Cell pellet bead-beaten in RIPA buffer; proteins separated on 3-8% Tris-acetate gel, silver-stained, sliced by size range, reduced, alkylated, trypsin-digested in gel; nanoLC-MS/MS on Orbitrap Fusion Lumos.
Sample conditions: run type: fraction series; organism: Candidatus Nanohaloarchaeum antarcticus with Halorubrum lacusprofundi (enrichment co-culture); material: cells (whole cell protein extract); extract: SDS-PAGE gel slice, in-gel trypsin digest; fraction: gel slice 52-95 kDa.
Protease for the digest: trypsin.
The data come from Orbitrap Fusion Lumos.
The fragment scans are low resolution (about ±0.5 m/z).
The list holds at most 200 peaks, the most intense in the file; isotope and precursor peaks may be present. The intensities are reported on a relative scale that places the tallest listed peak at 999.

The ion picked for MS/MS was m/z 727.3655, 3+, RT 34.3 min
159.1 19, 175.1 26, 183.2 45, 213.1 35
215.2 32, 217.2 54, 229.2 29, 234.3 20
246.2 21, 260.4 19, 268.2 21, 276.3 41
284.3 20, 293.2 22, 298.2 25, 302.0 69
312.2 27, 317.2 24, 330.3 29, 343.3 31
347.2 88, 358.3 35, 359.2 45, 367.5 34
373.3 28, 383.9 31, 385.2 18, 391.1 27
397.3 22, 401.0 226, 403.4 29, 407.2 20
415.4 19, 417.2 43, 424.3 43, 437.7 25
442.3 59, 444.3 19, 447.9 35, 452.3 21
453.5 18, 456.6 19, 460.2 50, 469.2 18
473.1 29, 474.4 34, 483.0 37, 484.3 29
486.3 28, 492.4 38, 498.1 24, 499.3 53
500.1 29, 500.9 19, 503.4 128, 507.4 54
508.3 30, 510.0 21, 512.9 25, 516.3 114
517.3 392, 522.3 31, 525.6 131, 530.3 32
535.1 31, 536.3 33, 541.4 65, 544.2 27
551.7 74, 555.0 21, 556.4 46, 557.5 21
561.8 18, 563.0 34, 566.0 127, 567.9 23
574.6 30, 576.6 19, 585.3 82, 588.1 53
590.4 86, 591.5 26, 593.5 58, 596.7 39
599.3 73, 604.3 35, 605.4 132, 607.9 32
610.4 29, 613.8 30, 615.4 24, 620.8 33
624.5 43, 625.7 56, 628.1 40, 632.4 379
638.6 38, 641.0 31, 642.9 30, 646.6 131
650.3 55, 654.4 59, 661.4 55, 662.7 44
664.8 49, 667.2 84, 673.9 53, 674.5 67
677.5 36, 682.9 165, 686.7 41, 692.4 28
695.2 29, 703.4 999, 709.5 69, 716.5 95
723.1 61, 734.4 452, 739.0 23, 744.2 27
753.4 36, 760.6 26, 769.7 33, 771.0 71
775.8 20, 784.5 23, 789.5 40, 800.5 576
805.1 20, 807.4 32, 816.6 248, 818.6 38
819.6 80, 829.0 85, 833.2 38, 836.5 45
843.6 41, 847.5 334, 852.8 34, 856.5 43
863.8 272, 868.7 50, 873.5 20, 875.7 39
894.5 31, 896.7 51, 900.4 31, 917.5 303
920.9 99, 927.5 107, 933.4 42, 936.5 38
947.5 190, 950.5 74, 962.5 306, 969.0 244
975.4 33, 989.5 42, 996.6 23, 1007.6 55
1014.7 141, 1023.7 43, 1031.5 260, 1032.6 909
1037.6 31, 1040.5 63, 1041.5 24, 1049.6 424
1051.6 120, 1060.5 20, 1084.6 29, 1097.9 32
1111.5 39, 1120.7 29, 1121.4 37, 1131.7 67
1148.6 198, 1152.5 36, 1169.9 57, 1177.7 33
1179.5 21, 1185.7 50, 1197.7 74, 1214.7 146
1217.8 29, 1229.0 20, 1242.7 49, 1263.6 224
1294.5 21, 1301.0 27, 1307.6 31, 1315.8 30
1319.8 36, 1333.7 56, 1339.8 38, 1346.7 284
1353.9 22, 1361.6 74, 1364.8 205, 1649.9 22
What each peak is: 175.1 (y1 +R); 276.3 (y2 +T); 347.2 (y3 +A); 517.3 (y5 +GI); 632.4 (y6 +D); 703.4 (y7 +A); 816.6 (y8 +I); 917.5 (y9 +T); 1032.6 (y10 +D); 1131.7 (y11 +V); 1333.7 (y13 +DS); 667.2 (y13 2+); 343.3 (b3 +RGE); 442.3 (b4 +V); 605.4 (b5 +Y); 734.4 (b6 +E); 847.5 (b7 +I); 962.5 (b8 +D); 1049.6 (b9 +S); 525.6 (b9 2+); 1148.6 (b10 +V); 1263.6 (b11 +D); 1364.8 (b12 +T); 682.9 (b12 2+); 499.3 (y5-H2O); 716.5 (b6-H2O); 1031.5 (b9-H2O); 566.0 (b10-H2O 2+); 1346.7 (b12-H2O); 819.6 (a7)
Top candidate: RGEVYEIDSVDTIADGIATR 99%
Matched intensity: 47%
Bonds covered: 16 of 19